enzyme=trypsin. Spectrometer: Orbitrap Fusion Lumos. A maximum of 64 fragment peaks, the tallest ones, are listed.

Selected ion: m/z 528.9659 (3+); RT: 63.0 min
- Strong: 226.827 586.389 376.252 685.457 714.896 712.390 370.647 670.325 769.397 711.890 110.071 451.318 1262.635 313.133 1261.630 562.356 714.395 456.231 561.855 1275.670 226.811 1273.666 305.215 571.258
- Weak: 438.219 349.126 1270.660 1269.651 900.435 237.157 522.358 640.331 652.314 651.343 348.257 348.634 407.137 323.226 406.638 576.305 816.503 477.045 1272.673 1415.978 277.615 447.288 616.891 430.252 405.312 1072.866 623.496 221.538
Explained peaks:
| m/z | ion |
|---|---|
| 456.231 | y3 |
| 571.258 | y4 |
| 670.325 | y5 |
| 769.397 | y6 |
| 900.435 | y7 |
| 376.252 | b1 |
| 586.389 | b3 |
| 685.457 | b4 |
| 816.503 | b5 |
| 438.219 | y3-H2O |
| 652.314 | y5-H2O |
| 348.257 | a1 |
| 110.071 | imm. H |
| 305.215 | intact tag |
Possible identities:
* [TMTpro]-APLVMVVDH[Oxidation]QR - 0.70